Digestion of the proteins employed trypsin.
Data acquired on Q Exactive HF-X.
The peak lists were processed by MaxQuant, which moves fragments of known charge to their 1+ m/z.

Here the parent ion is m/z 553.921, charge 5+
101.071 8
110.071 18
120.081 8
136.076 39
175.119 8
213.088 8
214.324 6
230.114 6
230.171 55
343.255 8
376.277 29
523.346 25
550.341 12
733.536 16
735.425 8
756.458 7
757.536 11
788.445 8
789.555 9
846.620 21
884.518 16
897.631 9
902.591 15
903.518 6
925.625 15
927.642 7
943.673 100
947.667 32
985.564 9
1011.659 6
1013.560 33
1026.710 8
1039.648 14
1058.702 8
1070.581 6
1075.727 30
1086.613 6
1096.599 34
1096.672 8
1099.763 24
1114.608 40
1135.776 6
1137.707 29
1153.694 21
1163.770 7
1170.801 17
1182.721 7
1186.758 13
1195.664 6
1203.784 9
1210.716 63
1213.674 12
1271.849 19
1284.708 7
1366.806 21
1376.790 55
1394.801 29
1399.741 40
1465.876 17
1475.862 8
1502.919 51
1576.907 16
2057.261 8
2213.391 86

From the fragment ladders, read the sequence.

The 5+ precursor at m/z 553.921 corresponds to a neutral mass of 2764.569 Da.

Take water plus a proton (19.018) as the start and read the y series from the C-terminus:
y1 376.277: +357.259 = K(+229.16)
y2 733.536: +357.259 = K(+229.16)
y3 846.620: +113.084 = L/I
y4 947.667: +101.047 = T
y5 1075.727: +128.060 = Q
y6 1203.784: +128.057 = Q
Delta mass, final y ion to intact peptide (MH+): 1561.79 = a stretch of undetermined residues

b ladder, starting at 1.007 for a proton, read from the N-terminus:
b(n) 756.458: +755.451 = a stretch of undetermined residues
b(n) 884.518: +128.060 = Q
b(n) 1013.560: +129.042 = E
b(n) 1114.608: +101.048 = T
b(n) 1213.674: +99.066 = V
b(n) 1284.708: +71.034 = A
b(n) 1399.741: +115.033 = D

Between the cleavages of b 1399.741 and y 1203.784, by the precursor mass: 163.06 = Y

Together the steps give [gap 755.451]QETVADYQQTLK[+229.1629]K[+229.1629], with each open stretch written as its mass. L = Leu or Ile.

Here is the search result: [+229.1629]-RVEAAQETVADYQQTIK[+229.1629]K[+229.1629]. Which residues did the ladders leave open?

755.451 = [+229.1629]-RVEAA (calculated 755.449)
Total: 2764.569 Da calculated, 2764.569 Da from the precursor.

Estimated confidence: 99%
Marked peaks:
101.07 imm Q
136.08 imm Y
230.17 intact tag
376.28 y1
733.54 y2
756.46 b5
846.62 y3
884.52 b6
947.67 y4
985.56 a7
1013.56 b7
1058.70 y5-NH3
1075.73 y5
1086.61 a8
1096.60 b8-H2O
1114.61 b8
1186.76 y6-NH3
1195.66 b17^2
1203.78 y6
1213.67 b9
1284.71 b10
1399.74 b11